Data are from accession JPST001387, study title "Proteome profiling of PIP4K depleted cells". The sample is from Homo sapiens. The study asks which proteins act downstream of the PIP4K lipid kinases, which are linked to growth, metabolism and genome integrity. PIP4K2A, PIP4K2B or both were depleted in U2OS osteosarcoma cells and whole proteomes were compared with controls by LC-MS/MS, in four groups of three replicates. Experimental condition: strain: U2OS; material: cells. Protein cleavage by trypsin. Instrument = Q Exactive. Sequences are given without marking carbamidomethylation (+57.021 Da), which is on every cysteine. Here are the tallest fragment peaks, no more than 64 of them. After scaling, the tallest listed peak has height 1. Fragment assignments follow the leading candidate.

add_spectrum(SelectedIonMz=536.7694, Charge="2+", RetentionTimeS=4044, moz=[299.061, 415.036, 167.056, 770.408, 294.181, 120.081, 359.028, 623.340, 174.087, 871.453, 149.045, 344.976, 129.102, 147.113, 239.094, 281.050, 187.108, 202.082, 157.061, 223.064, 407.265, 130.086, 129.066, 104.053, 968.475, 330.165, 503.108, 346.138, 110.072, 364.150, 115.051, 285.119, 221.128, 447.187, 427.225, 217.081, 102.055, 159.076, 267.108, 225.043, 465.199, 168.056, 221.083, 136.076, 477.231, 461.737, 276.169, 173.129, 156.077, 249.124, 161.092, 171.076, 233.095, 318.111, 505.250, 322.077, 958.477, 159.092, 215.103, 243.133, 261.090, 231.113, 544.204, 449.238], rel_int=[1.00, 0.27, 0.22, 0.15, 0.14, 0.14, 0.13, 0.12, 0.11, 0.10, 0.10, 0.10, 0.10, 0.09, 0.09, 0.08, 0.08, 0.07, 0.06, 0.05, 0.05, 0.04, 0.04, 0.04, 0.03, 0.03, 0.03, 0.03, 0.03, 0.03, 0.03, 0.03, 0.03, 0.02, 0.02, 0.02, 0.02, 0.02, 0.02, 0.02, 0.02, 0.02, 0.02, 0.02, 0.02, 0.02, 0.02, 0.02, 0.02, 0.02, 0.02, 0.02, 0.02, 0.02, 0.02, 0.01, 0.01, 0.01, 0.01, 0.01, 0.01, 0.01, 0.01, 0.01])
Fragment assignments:
y1 +K	147.113
y2 +F	294.181
y3 +I	407.265
y5 +SE	623.340
y6 +F	770.408
y7 +T	871.453
b2 +NS	202.082
y1-18	129.102
y1-17	130.086
y2-18	276.169
y7-18^2	427.225
b3-18	285.119
a2	174.087
int SEI	330.165
int FSE-18	346.138
int FSE	364.150
int TFSE	465.199
int FSEI	477.231
imm(E)	102.055
imm(F)	120.081
Shortlist: {"NSTFSEIFK": "99%"}
Mods: none | Molecular formula: C49H73N11O16 | Theoretical neutral mass: 1071.5237 Da | Share of listed intensity explained: 32% | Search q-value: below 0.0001 | Residues the ladder does not order: N1-S2, S5-E6